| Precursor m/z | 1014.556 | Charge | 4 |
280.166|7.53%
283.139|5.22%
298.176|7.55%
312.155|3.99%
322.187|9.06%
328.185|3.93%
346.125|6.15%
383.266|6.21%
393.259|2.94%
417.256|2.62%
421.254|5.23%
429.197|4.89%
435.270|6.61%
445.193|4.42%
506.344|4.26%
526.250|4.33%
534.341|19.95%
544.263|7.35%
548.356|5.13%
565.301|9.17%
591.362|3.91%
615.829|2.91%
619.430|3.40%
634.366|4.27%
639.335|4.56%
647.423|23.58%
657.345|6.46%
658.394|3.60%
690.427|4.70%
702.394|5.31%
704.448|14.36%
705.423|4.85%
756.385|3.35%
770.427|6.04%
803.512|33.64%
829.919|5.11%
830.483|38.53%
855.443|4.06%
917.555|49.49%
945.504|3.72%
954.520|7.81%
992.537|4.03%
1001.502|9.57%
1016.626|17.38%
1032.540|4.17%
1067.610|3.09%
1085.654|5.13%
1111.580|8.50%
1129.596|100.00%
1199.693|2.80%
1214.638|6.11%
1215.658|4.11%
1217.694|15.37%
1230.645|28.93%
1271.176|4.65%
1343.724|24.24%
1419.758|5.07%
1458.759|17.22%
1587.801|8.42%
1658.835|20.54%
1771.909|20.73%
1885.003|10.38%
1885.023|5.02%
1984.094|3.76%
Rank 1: VLAHLLGVNVSNPSLISEEVVIIAEDLTPSDTAQLNRK - 0.99
Chemical formula: C178H300N48O59
Explained intensity: 85%
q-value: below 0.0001
Neutral mass: 4054.195 Da
Stretches of unproven order: V1-H4, S11-N12, P13-L15, S17-V20, T32-A33, Q34-L35, N36-K38
Annotated peaks: [(280.166, "internal PSL-H2O"), (298.176, "internal PSL"), (322.187, "internal LAH"), (328.185, "internal EVV"), (346.125, "internal SEE"), (383.266, "internal LLGV"), (393.259, "b8-H2O^2"), (417.256, "y3"), (421.254, "b4"), (429.197, "internal IAED"), (435.270, "internal LAHL"), (445.193, "internal SEEV"), (506.344, "a5"), (534.341, "b5"), (565.301, "y10^2"), (615.829, "y11^2"), (619.430, "a6"), (647.423, "b6"), (658.394, "y5"), (704.448, "b7"), (803.512, "b8"), (829.919, "y15^2"), (830.483, "y7"), (917.555, "b9"), (945.504, "y8"), (992.537, "y18^2"), (1016.626, "b10"), (1032.540, "y9"), (1085.654, "b11-H2O"), (1111.580, "y10-H2O"), (1129.596, "y10"), (1199.693, "b12-H2O"), (1214.638, "y22^2"), (1217.694, "b12"), (1230.645, "y11"), (1271.176, "y23^2"), (1343.724, "y12"), (1419.758, "y26^2"), (1458.759, "y13"), (1587.801, "y14"), (1658.835, "y15"), (1771.909, "y16"), (1885.003, "y17"), (1984.094, "y18")]

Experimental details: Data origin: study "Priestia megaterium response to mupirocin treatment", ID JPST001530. The sample comes from Priestia megaterium NBRC 15308 = ATCC 14581. For digestion, trypsin was used. Instrument for these spectra: Q Exactive.